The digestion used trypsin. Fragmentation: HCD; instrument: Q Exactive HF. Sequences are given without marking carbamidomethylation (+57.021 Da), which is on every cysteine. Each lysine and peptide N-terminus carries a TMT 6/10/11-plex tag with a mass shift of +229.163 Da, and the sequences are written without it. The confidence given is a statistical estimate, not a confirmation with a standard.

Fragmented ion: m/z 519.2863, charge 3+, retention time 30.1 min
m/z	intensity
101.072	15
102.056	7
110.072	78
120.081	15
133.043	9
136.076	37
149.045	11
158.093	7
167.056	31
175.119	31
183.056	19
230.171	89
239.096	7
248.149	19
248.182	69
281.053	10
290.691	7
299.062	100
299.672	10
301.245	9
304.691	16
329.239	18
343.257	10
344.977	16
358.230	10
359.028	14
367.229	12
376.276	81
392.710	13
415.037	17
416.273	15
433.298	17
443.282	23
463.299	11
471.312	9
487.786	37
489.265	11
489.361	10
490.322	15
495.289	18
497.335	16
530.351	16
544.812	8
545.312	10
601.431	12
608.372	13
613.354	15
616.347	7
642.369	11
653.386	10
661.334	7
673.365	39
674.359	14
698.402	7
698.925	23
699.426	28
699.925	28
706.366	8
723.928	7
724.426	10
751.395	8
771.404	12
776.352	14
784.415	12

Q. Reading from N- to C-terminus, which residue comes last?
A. R, that is, arginine.

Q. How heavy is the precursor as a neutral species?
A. 1554.837 Da, found by subtracting 1.00728 from the m/z and multiplying the difference by 3.

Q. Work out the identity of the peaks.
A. y1 +R 175.119 | y6 706.366 | b1 +H 367.229 | b2 +Q 495.289 | b2^2 248.149 | b3 +L 608.372 | b3^2 304.691 | y1-NH3 158.093 | y7-CH4SO 771.404 | Q immonium 101.072 | E immonium 102.056 | H immonium 110.072 | tag ion 230.171

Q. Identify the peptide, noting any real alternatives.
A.
* HQLLEAEM(+15.99)LAR | 0.85